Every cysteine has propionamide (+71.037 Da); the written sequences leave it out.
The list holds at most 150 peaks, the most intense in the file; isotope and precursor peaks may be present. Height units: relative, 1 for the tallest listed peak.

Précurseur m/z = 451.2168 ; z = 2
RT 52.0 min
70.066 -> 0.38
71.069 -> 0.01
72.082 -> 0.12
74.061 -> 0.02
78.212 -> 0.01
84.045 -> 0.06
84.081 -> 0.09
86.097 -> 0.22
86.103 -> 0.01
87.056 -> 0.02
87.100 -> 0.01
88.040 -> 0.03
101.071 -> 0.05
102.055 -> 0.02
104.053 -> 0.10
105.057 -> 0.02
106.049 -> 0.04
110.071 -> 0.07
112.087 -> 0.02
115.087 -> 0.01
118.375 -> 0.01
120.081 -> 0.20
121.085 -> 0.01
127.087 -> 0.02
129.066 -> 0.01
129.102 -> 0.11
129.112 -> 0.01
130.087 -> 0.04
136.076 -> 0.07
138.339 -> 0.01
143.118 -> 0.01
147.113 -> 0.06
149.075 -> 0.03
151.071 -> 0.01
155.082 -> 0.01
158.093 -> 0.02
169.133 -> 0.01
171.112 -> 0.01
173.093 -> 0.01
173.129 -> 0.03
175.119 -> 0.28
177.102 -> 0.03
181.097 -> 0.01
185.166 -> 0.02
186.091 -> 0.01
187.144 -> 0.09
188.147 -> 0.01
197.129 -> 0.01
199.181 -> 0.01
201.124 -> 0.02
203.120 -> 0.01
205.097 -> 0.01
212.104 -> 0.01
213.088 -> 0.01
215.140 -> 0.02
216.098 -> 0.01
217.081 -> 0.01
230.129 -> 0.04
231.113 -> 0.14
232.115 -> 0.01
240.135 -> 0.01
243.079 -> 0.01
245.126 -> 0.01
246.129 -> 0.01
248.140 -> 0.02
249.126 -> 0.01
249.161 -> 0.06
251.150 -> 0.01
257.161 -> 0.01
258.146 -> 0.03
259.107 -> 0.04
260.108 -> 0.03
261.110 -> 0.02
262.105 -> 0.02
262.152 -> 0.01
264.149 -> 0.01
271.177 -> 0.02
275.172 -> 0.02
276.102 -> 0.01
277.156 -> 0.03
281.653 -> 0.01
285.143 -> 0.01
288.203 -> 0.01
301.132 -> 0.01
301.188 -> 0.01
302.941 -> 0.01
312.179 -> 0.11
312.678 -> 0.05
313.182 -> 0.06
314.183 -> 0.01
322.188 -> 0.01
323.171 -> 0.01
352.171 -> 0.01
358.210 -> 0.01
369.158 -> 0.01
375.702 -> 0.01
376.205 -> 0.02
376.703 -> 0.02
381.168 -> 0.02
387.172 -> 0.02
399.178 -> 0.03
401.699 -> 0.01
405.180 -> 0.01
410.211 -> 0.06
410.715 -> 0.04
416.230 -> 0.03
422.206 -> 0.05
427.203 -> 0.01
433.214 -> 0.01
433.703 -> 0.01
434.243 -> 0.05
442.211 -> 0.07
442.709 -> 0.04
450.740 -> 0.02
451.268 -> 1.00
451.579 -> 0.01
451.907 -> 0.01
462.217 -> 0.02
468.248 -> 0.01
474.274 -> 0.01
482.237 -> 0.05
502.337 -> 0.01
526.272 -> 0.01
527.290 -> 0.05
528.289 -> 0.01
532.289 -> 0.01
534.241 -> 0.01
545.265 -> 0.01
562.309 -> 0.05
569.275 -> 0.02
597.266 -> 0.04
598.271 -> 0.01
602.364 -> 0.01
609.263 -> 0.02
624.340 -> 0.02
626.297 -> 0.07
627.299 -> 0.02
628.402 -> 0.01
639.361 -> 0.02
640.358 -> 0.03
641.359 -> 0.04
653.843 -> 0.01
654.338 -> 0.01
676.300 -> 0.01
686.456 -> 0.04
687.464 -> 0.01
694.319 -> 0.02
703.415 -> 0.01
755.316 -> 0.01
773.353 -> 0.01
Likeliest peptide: QFGFM(+15.99)QK (confidence 99%)
Matched intensity: 21%
Cleavages seen: 5 of 6
Observed mass: 900.419 Da
Residues the ladder does not order: Q1-F2
Fragment ions: 84.045 is Imm-Q-NH3 | 84.081 is Imm-K-NH3 | 101.071 is a1 | 104.053 is Imm-M | 105.057 is Imm-M iso1 | 120.081 is Imm-F | 121.085 is Imm-F iso1 | 129.102 is y1-H2O | 130.087 is y1-NH3 | 147.113 is y1 | 248.140 is a2 | 257.161 is y2-H2O | 258.146 is y2-NH3 | 259.107 is b2-NH3 | 275.172 is y2 | 285.143 is y4++ | 358.210 is y3-CH4SO | 405.180 is y3-NH3 | 422.206 is y3 | 442.211 is p-H2O++ | 442.709 is p-H2O++ iso1 | 462.217 is b4-H2O | 569.275 is y4 | 609.263 is y5-NH3 | 626.297 is y5 | 627.299 is y5 iso1 | 755.316 is b6

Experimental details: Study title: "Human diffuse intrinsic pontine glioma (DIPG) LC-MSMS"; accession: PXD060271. The analysed material came from Homo sapiens. enzyme=trypsin. Instrument: Q Exactive HF, HCD.